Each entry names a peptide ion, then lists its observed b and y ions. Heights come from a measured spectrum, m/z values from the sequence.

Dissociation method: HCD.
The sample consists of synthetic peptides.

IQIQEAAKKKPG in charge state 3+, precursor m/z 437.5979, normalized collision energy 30
173.092 (84%)(y2) 242.150 (49%)(b2) 301.187 (10%)(y3)
314.711 (2%)(y6++) 350.229 (5%)(y7++) 414.751 (10%)(y8++)
429.282 (4%)(y4) 478.780 (30%)(y9++) 535.322 (100%)(y10++)
557.377 (6%)(y5) 599.351 (46%)(y11++) 628.414 (6%)(y6)
699.451 (7%)(y7) 828.494 (17%)(y8) 956.552 (4%)(y9)

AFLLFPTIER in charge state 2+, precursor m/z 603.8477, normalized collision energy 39
175.119 (28%)(y1) 219.113 (94%)(b2) 304.162 (4%)(y2)
308.177 (10%)(y5++) 332.197 (43%)(b3) 381.711 (2%)(y6++)
445.281 (1%)(b4) 518.293 (8%)(y4) 615.346 (100%)(y5)
762.414 (70%)(y6) 875.499 (45%)(y7) 988.583 (19%)(y8)

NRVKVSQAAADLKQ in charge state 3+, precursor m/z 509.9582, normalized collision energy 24
147.076 (31%)(y1) 271.151 (3%)(b2) 275.171 (7%)(y2)
299.195 (2%)(b5++) 342.711 (2%)(b6++) 370.220 (3%)(b3)
388.255 (29%)(y3) 406.741 (4%)(b7++) 442.259 (7%)(b8++)
477.778 (8%)(b9++) 503.282 (4%)(y4) 513.296 (6%)(b10++)
570.810 (100%)(b11++) 574.320 (7%)(y5) 597.383 (6%)(b5)
627.352 (38%)(b12++) 645.357 (9%)(y6) 684.415 (2%)(b6)
691.399 (36%)(b13++) 716.394 (8%)(y7) 1140.612 (2%)(b11)
1253.696 (2%)(b12)

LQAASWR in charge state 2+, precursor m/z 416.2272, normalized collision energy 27
175.119 (7%)(y1) 242.150 (23%)(b2) 260.137 (1%)(y4++)
313.187 (4%)(b3) 359.685 (2%)(y6++) 361.198 (3%)(y2)
448.230 (7%)(y3) 519.267 (16%)(y4) 590.305 (100%)(y5)
718.363 (12%)(y6)

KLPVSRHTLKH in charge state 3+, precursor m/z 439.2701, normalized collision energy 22
156.077 (20%)(y1) 242.186 (7%)(b2) 460.277 (7%)(b8++)
516.819 (5%)(b9++) 537.812 (100%)(y9++) 580.867 (23%)(b10++)
594.354 (18%)(y10++) 919.547 (7%)(b8)

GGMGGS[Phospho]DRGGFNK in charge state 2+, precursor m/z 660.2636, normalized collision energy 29
147.113 (94%)(y1) 246.091 (37%)(b3) 261.156 (65%)(y2)
303.112 (14%)(b4) 408.224 (21%)(y3) 537.722 (42%)(y10++)
603.242 (100%)(y11++) 631.753 (19%)(y12++) 678.368 (61%)(y6)
793.395 (48%)(y7) 1059.371 (21%)(b11) 1074.436 (27%)(y10)
1173.414 (17%)(b12)

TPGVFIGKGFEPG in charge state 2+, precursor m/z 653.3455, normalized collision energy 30
173.092 (100%)(y2) 199.108 (15%)(b2) 256.129 (25%)(b3)
302.135 (2%)(y3) 355.198 (20%)(b4) 502.266 (8%)(b5)
502.782 (2%)(b10++) 567.303 (6%)(b11++) 602.822 (11%)(y12++)
615.350 (7%)(b6) 615.830 (2%)(b12++) 634.320 (3%)(y6)
672.372 (2%)(b7) 691.341 (18%)(y7) 800.466 (3%)(b8)
804.425 (12%)(y8) 857.488 (2%)(b9) 951.493 (22%)(y9)
1004.556 (6%)(b10) 1050.562 (2%)(y10) 1107.583 (7%)(y11)
1133.599 (22%)(b11)

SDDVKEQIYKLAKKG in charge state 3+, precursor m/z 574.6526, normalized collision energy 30
203.066 (55%)(b2) 204.134 (55%)(y2) 258.679 (6%)(y5++)
318.093 (100%)(b3) 322.726 (11%)(y6++) 332.229 (15%)(y3)
401.682 (13%)(b7++) 403.266 (16%)(y4) 404.258 (27%)(y7++)
417.162 (11%)(b4) 458.225 (9%)(b8++) 516.350 (43%)(y5)
589.351 (44%)(y10++) 603.804 (11%)(b10++) 644.445 (42%)(y6)
653.398 (93%)(y11++) 660.346 (20%)(b11++) 695.864 (17%)(b12++)
702.932 (45%)(y12++) 759.912 (30%)(b13++) 760.446 (71%)(y13++)
802.358 (38%)(b7) 807.509 (34%)(y7) 817.959 (19%)(y14++)
915.442 (33%)(b8) 1078.505 (16%)(b9) 1177.694 (8%)(y10)

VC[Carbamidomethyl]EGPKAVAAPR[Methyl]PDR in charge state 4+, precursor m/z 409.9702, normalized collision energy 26
260.106 (1%)(b2) 397.903 (2%)(y11+++) 398.725 (5%)(y7++)
416.911 (9%)(y12+++) 448.259 (3%)(y8++) 459.925 (12%)(y13+++)
483.778 (8%)(y9++) 513.268 (100%)(y14+++) 547.825 (1%)(y10++)
596.352 (3%)(y11++) 624.862 (7%)(y12++)

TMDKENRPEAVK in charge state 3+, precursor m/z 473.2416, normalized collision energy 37
147.113 (100%)(y1) 233.095 (22%)(b2) 246.181 (21%)(y2)
272.160 (2%)(y5++) 317.218 (15%)(y3) 348.122 (12%)(b3)
350.211 (2%)(y6++) 407.233 (17%)(y7++) 438.206 (7%)(b7++)
471.754 (20%)(y8++) 486.732 (2%)(b8++) 535.801 (57%)(y9++)
543.314 (16%)(y5) 551.253 (25%)(b9++) 586.772 (16%)(b10++)
593.315 (86%)(y10++) 605.260 (5%)(b5) 636.306 (2%)(b11++)
658.835 (22%)(y11++) 699.415 (4%)(y6) 813.458 (30%)(y7)
875.404 (3%)(b7) 942.500 (44%)(y8) 1070.595 (3%)(y9)
1101.499 (4%)(b9) 1172.536 (8%)(b10) 1185.622 (3%)(y10)

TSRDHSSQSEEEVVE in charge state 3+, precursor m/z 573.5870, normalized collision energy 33
148.060 (37%)(y1) 247.129 (21%)(y2) 450.202 (4%)(b8++)
460.215 (2%)(b4) 493.718 (4%)(b9++) 558.239 (15%)(b10++)
597.274 (5%)(b5) 622.761 (38%)(b11++) 684.306 (3%)(b6)
687.282 (100%)(b12++) 687.786 (54%)(y12++) 736.816 (20%)(b13++)
771.338 (2%)(b7) 786.350 (2%)(b14++) 899.397 (5%)(b8)
986.429 (2%)(b9) 1115.471 (2%)(b10) 1244.514 (1%)(b11)
1373.556 (3%)(b12) 1374.566 (1%)(y12)

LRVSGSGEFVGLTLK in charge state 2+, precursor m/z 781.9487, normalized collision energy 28
147.113 (95%)(y1) 260.197 (83%)(y2) 270.192 (12%)(b2)
361.245 (96%)(y3) 467.243 (33%)(b9++) 474.329 (12%)(y4)
516.777 (20%)(b10++) 531.350 (74%)(y5) 545.288 (46%)(b11++)
601.830 (27%)(b12++) 630.419 (20%)(y6) 652.354 (66%)(b13++)
777.487 (27%)(y7) 786.410 (61%)(b8) 933.479 (60%)(b9)
1032.547 (100%)(b10) 1089.569 (84%)(b11) 1194.636 (9%)(y12)
1202.653 (88%)(b12) 1293.705 (31%)(y13) 1303.700 (62%)(b13)
1416.785 (42%)(b14)

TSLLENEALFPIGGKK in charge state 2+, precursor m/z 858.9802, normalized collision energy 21
147.113 (7%)(y1) 302.171 (16%)(b3) 389.251 (26%)(y4)
415.255 (16%)(b4) 544.298 (16%)(b5) 599.388 (100%)(y6)
651.856 (5%)(y12++) 708.398 (36%)(y13++) 746.456 (61%)(y7)
764.940 (31%)(y14++) 787.383 (21%)(b7) 930.577 (36%)(y9)
971.504 (27%)(b9) 1059.620 (15%)(y10) 1118.573 (35%)(b10)
1173.663 (40%)(y11) 1302.705 (34%)(y12)